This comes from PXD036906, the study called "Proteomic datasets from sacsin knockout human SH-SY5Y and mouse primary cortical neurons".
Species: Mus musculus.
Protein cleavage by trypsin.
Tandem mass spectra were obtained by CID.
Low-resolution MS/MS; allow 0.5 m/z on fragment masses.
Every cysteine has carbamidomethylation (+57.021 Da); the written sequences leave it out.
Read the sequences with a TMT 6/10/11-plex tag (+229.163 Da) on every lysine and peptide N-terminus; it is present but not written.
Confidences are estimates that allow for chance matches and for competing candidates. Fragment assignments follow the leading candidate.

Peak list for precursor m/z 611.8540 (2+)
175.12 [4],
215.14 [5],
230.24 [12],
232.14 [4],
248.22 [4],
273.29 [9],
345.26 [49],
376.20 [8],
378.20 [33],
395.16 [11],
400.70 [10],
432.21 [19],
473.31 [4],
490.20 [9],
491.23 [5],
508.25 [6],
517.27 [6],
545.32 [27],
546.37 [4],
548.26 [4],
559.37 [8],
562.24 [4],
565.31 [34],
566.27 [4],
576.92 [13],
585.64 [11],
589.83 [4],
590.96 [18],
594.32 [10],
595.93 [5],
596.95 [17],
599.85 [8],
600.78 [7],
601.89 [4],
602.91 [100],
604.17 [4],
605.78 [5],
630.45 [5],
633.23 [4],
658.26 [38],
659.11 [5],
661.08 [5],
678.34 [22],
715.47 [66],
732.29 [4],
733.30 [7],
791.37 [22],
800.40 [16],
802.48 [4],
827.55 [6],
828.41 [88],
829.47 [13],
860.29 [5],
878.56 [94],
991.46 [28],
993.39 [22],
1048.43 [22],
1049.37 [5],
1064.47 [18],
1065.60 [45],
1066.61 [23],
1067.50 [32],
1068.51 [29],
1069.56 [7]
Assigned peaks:
mz,ion
175.12,y(1) +R
232.14,y(2) +G
395.16,y(3) +Y
508.25,y(4) +I
565.31,y(5) +G
678.34,y(6) +L
791.37,y(7) +L
878.56,y(8) +S
345.26,b(1) +D
432.21,b(2) +S
545.32,b(3) +L
658.26,b(4) +L
715.47,b(5) +G
828.41,b(6) +I
991.46,b(7) +Y
1048.43,b(8) +G
215.14,y(2)-NH3
548.26,y(5)-NH3
517.27,a(3)
630.45,a(4)
602.91,prec-H2O^2
546.37,b(3) 13C
566.27,y(5) 13C
659.11,b(4) 13C
829.47,b(6) 13C
1049.37,b(8) 13C
Assignment: DSLLGIYGR
P(correct): 99%
Molecular formula: C52[13C]4H92N13[15N]O16
From protein: Teneurin-1 (Tenm1, Q9WTS4)
Position in protein: 438-446
Measured neutral mass: 1221.693 Da
Order not fixed by the main ion series: none